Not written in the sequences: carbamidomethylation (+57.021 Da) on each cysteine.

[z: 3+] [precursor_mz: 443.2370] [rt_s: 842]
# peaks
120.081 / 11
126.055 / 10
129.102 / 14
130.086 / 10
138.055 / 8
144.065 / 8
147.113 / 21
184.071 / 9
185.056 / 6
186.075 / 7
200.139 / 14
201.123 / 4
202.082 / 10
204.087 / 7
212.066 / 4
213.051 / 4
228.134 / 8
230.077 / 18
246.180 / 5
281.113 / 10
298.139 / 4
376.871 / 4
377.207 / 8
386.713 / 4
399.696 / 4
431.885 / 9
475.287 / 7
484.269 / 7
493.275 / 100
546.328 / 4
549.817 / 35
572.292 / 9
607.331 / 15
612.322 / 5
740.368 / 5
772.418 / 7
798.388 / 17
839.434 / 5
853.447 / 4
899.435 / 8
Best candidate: NDIGRPEAGATVK
Confidence: 99%
Other contenders: none
Modifications: none | Formula: C55H94N18O20 | Monoisotopic mass: 1326.6892 Da | Bonds covered: 8 of 12 | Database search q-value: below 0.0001 | Protein: RRM domain-containing protein (NEZAVI_LOCUS13543, A0A9P0HP84) | Protein positions: 93-105 | Observed mass: 1326.689 Da
Peak identities: 147.113 -> y1+ +K, 246.180 -> y2+ +V, 475.287 -> y5+ +GAT, 546.328 -> y6+ +A, 772.418 -> y8+ +PE, 386.713 -> y8++, 493.275 -> y10++ +GR, 549.817 -> y11++ +I, 607.331 -> y12++ +D, 230.077 -> b2+ +ND, 129.102 -> y1-H2O+, 130.086 -> y1-NH3+, 201.123 -> y4-NH3++, 484.269 -> y10-H2O++, 212.066 -> b2-H2O+, 213.051 -> b2-NH3+, 202.082 -> a2+, 298.139 -> int. PEA

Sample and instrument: The material is from Nezara viridula. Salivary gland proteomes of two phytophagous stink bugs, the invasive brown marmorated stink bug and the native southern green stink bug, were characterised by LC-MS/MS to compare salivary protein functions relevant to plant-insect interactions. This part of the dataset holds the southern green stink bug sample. Experimental condition: material: salivary glands; sex and stage: mature female; extract: soluble protein extract, trypsin digest. Enzymatic digestion was performed using trypsin. For these measurements the instrument was Q Exactive Plus.